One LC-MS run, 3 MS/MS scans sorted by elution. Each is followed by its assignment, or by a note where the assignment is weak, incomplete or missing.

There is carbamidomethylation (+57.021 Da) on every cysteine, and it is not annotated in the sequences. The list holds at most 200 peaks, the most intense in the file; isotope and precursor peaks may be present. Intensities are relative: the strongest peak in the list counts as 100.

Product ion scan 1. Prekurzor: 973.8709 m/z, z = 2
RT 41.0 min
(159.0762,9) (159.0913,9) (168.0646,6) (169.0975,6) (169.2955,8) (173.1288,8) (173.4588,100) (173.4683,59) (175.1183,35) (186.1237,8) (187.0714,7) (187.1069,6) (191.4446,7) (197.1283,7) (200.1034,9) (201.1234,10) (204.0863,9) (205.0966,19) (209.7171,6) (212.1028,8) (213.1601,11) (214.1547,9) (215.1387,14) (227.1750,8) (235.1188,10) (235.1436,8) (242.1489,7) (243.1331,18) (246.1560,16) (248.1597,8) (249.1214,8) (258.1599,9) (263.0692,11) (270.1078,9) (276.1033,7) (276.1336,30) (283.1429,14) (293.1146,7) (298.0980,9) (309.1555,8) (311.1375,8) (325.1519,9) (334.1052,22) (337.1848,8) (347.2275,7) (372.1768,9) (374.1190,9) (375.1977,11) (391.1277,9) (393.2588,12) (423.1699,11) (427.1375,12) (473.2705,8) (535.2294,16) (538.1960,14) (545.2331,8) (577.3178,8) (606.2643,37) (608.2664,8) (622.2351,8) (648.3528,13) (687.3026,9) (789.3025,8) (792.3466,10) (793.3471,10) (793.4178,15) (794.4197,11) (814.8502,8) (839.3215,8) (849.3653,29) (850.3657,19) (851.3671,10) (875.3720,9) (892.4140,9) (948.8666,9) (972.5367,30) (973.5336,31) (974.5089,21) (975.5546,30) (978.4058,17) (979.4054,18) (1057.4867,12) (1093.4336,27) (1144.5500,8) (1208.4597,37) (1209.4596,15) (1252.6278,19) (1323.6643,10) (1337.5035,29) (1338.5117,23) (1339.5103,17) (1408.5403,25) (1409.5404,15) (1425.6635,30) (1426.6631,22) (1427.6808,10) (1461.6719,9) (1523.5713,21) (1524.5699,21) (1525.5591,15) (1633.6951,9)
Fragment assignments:
  175.1183 y1
  246.1560 y2
  375.1977 y3
  535.2294 y4
  606.2643 y5
  792.3466 y6
  849.3653 y7
  978.4058 y8
  1093.4336 y9
  1208.4597 y10
  1337.5035 y11
  1408.5403 y12
  1523.5713 y13
  205.0966 b2
  276.1336 b3
  423.1699 b4
  538.1960 b5
  545.2331 b6-64
  789.3025 b8-64
  334.1052 internal AM(+15.99)D
  391.1277 internal GAM(+15.99)D
  159.0913 W immonium
  793.3471 y6 M+1
  850.3657 y7 M+1
  851.3671 y7 M+2
  979.4054 y8 M+1
  1209.4596 y10 M+1
  1338.5117 y11 M+1
  1339.5103 y11 M+2
  1409.5404 y12 M+1
  1524.5699 y13 M+1
Best match: FGAM(+15.99)DAEDDEGWACEAR isolated at M+1
Posterior probability: 99%
Runners-up: nothing close
Matched intensity: 39%
Bond coverage: 15 of 16

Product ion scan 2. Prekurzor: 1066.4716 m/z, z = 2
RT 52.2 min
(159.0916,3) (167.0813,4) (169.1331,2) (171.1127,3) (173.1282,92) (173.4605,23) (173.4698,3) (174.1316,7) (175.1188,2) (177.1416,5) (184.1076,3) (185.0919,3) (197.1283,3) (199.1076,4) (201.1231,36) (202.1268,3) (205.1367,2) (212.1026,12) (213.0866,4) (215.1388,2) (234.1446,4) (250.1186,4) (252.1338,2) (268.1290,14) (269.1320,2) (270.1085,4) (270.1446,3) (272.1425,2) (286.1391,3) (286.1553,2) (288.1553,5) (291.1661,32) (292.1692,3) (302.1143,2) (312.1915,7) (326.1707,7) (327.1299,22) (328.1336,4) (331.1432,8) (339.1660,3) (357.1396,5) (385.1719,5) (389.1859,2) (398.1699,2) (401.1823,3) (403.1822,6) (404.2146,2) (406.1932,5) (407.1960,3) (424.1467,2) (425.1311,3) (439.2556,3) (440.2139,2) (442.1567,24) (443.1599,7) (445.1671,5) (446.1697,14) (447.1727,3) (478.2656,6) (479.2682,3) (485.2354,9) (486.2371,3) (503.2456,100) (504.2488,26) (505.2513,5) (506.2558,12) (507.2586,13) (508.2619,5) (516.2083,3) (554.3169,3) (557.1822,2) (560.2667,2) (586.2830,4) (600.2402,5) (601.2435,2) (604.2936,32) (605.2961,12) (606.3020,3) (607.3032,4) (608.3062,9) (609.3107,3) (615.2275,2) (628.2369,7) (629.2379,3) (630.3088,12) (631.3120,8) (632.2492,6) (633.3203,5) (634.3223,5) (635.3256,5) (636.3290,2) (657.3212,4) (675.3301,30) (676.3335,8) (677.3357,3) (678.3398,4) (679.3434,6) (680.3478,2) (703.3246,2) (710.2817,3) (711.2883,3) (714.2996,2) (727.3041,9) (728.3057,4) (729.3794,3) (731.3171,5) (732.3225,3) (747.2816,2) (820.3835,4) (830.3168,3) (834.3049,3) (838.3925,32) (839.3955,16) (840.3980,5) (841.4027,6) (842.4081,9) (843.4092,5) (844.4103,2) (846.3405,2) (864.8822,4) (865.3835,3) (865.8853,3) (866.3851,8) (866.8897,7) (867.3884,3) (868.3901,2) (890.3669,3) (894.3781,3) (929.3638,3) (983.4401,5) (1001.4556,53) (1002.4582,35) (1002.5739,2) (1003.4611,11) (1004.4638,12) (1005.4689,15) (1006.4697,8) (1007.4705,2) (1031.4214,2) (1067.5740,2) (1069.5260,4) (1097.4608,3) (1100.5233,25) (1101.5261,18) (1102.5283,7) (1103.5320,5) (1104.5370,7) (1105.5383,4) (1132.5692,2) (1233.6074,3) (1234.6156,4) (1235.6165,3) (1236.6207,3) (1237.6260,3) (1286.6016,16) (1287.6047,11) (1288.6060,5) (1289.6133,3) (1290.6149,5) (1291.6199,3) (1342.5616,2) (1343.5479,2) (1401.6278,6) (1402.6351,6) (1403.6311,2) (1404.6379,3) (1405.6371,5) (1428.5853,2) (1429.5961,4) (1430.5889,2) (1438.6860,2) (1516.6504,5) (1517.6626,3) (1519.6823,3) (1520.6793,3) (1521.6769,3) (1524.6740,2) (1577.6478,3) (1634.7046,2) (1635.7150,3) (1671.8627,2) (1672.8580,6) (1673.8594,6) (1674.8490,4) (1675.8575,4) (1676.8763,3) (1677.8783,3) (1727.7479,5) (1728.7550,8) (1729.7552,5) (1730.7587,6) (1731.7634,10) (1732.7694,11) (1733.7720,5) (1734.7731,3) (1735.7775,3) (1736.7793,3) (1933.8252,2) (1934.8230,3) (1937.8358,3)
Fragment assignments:
  234.1446 y2
  291.1661 y3
  406.1932 y4
  503.2456 y5
  604.2936 y6
  675.3301 y7
  838.3925 y8
  1001.4556 y9
  1100.5233 y10
  1286.6016 y11
  1401.6278 y12
  1516.6504 y13
  1727.7479 y15
  201.1231 b2
  288.1553 b3
  403.1822 b4
  485.2354 y5-18
  586.2830 y6-18
  657.3212 y7-18
  820.3835 y8-18
  983.4401 y9-18
  270.1446 b3-18
  385.1719 b4-18
  711.2883 b7-18
  173.1282 a2
  171.1127 internal TP-28
  184.1076 internal PN-28
  185.0919 internal DP-28
  199.1076 internal TP
  212.1026 internal PN
  213.0866 internal DP
  270.1085 internal PDG
  286.1553 internal WV
  302.1143 internal DW
  327.1299 internal DPN
  357.1396 internal PDGS
  398.1699 internal YYA
  401.1823 internal DWV
  442.1567 internal DPND
  516.2083 internal DDWV
  628.2369 internal PNDDW
  727.3041 internal PNDDWV
  159.0916 W immonium
  174.1316 a2 M+1
  202.1268 b2 M+1
  292.1692 y3 M+1
  328.1336 internal DPN M+1
  443.1599 internal DPND M+1
  486.2371 y5-18 M+1
  504.2488 y5 M+1
  505.2513 y5 M+2
  605.2961 y6 M+1
  606.3020 y6 M+2
  629.2379 internal PNDDW M+1
  676.3335 y7 M+1
  677.3357 y7 M+2
  728.3057 internal PNDDWV M+1
  839.3955 y8 M+1
  840.3980 y8 M+2
  1002.4582 y9 M+1
  1003.4611 y9 M+2
  1004.4638 y9 M+3
  1101.5261 y10 M+1
  1102.5283 y10 M+2
  1103.5320 y10 M+3
  1287.6047 y11 M+1
  1288.6060 y11 M+2
  1289.6133 y11 M+3
  1402.6351 y12 M+1
  1403.6311 y12 M+2
  1404.6379 y12 M+3
  1517.6626 y13 M+1
  1728.7550 y15 M+1
  1729.7552 y15 M+2
  1730.7587 y15 M+3
Best match: TVSDPNDDWVYYATPDGSK isolated at M+2
Posterior probability: 99%
Runners-up: nothing close
Matched intensity: 62%
Bond coverage: 15 of 18

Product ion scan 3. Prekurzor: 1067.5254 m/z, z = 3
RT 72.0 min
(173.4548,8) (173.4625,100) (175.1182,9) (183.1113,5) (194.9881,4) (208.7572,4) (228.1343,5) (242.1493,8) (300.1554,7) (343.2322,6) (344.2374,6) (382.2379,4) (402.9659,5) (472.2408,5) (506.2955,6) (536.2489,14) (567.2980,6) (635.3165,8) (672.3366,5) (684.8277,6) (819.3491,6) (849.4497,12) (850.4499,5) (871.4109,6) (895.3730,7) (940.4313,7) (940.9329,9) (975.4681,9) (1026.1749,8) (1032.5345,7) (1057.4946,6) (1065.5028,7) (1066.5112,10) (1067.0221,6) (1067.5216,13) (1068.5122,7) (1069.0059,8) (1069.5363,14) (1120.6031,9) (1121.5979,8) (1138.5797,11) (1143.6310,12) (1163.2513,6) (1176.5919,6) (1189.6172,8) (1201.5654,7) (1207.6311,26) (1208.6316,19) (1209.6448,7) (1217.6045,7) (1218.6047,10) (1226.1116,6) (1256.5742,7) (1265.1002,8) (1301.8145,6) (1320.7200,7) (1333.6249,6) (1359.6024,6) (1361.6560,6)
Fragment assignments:
  175.1182 y1
  536.2489 y4
  635.3165 y5
  849.4497 y7
  1120.6031 y10
  1207.6311 y11
  1320.7200 y12
  1201.5654 y20(2+)
  228.1343 b3
  940.9329 b16(2+)
  1143.6310 y11-64
  1189.6172 y11-18
  1067.5216 p(3+)
  850.4499 y7 M+1
  1121.5979 y10 M+1
  1208.6316 y11 M+1
  1209.6448 y11 M+2
Best match: AVGESVQKPWEYYN(+0.98)NNISGTLTLVDVM(+15.99)R
Posterior probability: 40%
Runners-up: AVGESVQKPWEYYNNN(+0.98)ISGTLTLVDVM(+15.99)R (25%); AVGESVQKPWEYYNN(+0.98)NISGTLTLVDVM(+15.99)R (25%); something unlisted (10%)

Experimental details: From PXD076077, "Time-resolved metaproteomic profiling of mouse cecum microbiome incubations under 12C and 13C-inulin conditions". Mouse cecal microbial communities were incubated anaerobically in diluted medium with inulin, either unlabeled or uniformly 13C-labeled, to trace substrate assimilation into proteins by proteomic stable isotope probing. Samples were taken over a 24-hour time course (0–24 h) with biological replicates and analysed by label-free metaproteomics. Proteolysis: trypsin. Note that the data were acquired on Orbitrap Fusion with HCD fragmentation.